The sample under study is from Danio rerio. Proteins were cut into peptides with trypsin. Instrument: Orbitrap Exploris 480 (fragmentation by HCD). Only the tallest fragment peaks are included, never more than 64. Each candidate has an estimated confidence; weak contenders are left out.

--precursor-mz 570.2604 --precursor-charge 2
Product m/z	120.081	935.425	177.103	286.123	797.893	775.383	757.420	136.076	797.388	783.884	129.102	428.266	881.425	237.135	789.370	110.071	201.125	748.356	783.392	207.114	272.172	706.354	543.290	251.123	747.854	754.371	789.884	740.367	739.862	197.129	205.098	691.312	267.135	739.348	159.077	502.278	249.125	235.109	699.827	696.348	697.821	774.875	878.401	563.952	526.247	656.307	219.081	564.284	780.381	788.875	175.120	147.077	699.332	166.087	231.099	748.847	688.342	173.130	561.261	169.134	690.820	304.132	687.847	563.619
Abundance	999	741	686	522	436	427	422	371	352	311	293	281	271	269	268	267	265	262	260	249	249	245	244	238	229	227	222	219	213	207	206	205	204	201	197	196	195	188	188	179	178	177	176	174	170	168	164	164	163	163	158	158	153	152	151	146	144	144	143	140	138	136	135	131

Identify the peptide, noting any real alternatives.
GFGGDYDGVPR 0.99

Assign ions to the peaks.
175.120 is y1 | 272.172 is y2 | 428.266 is y4 | 543.290 is y5 | 706.354 is y6 | 878.401 is y8 | 935.425 is y9 | 205.098 is b2 | 688.342 is y6-18 | 177.103 is a2 | 561.261 is precursor-18^2+ | 120.081 is imm F | 136.076 is imm Y